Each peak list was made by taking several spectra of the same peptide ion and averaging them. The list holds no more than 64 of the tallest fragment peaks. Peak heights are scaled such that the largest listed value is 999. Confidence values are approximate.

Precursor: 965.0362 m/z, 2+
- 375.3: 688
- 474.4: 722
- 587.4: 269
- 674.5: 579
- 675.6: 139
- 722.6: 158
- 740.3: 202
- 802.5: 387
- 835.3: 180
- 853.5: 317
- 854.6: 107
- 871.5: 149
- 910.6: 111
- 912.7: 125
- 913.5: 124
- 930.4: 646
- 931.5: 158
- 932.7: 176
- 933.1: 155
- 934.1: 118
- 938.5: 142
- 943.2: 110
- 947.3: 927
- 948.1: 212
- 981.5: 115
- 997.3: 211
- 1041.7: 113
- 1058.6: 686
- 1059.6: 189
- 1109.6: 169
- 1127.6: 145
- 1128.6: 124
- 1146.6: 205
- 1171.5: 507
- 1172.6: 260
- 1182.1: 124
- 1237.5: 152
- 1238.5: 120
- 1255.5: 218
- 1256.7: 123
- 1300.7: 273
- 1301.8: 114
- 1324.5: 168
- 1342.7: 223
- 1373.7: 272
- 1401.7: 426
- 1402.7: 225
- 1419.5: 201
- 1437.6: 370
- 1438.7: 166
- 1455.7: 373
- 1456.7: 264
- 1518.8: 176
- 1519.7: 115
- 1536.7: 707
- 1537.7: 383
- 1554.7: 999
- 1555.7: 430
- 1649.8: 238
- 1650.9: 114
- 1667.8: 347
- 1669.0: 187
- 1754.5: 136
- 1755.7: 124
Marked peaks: 375.3: y3 +LSR, 474.4: y4 +V, 587.4: y5 +L, 674.5: y6 +S, 802.5: y7 +Q, 930.4: y8 +Q, 1058.6: y9 +Q, 1171.5: y10 +L, 1300.7: y11 +E, 1401.7: y12 +T, 871.5: b8, 1127.6: b10 +QQ, 1255.5: b11 +Q, 1342.7: b12 +S, 1455.7: b13 +L, 1554.7: b14 +V, 1667.8: b15 +L, 740.3: b7-H2O, 853.5: b8-H2O, 981.5: b9-H2O, 1109.6: b10-H2O, 1237.5: b11-H2O, 1649.8: b15-H2O, 675.6: y6 M+1, 854.6: b8-H2O M+1, 931.5: y8 M+1, 1059.6: y9 M+1, 1128.6: b10 M+1, 1172.6: y10 M+1, 1238.5: b11-H2O M+1, 1256.7: b11 M+1, 1301.8: y11 M+1, 1402.7: y12 M+1, 1456.7: b13 M+1, 1555.7: b14 M+1, 1669.0: b15 M+1
Plausible peptides:
  ELATLTELQQQSLVLSR	0.99
Formula: C83H145N23O29 | Calculated monoisotopic mass: 1928.0579 Da | Backbone bonds with an ion: 11 of 16 | Species: Schizosaccharomyces pombe | Stretches of unproven order: E1-L5, S16-R17

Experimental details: The sample comes from Schizosaccharomyces pombe. The spectra were recorded with CID fragmentation. Fragment tolerance: 0.5 m/z.